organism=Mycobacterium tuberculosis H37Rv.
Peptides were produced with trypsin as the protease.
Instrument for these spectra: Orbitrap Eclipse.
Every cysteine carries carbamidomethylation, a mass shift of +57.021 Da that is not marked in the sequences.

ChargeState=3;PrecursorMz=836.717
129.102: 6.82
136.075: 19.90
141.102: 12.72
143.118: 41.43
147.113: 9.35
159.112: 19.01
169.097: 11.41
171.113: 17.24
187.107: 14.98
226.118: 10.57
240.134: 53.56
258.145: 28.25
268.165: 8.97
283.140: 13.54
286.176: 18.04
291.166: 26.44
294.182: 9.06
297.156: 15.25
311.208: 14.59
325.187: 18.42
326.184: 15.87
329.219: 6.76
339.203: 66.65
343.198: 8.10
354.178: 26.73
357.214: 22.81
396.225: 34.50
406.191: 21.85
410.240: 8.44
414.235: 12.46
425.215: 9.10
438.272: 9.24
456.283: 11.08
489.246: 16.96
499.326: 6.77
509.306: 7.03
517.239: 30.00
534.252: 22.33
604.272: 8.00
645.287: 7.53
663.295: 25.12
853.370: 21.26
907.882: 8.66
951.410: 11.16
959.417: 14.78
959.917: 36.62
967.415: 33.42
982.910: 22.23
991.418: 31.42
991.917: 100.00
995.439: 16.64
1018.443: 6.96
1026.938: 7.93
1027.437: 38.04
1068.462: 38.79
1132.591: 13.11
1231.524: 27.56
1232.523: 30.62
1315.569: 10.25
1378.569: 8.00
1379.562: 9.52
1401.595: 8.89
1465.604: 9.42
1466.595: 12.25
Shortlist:
* GISVVAPAGGAYSM(+15.99)YTNW(+3.99)EQDGSK (90%)
PTMs: oxidation on M14 and oxidation to kynurenine on W18
Elemental formula: C108H162N28O39S
Intensity explained: 68%
Bonds covered: 16 of 23
Protein's organism: Mycobacterium tuberculosis
Precursor neutral mass: 2507.129 Da
Ion assignments: y(1)-H2O = 129.102; imm. Y = 136.075; internal AP-CO = 141.102; a(2) = 143.118; y(1) = 147.113; internal SV-CO = 159.112; internal AP = 169.097; b(2) = 171.113; internal SV = 187.107; internal PAG = 226.118; b(3)-H2O = 240.134; b(3) = 258.145; internal VAP = 268.165; internal PAGG = 283.140; internal SVV = 286.176; y(3) = 291.166; internal APAG = 297.156; a(4) = 329.219; b(4)-H2O = 339.203; internal PAGGA = 354.178; b(4) = 357.214; y(4) = 406.191; b(5)-H2O = 438.272; b(5) = 456.283; b(6)-H2O = 509.306; internal PAGGAY = 517.239; y(5) = 534.252; y(6)-H2O = 645.287; y(6) = 663.295; y(7) = 853.370; y(18)-CH4SO(2+) = 959.417; y(8) = 967.415; y(18)-NH3(2+) = 982.910; y(18)(2+) = 991.418; y(19)(2+) = 1026.938; y(9) = 1068.462; y(10) = 1231.524; y(10) 13C = 1232.523; y(11) = 1378.569; y(11) 13C = 1379.562; y(12)-CH4SO = 1401.595; y(12) = 1465.604; y(12) 13C = 1466.595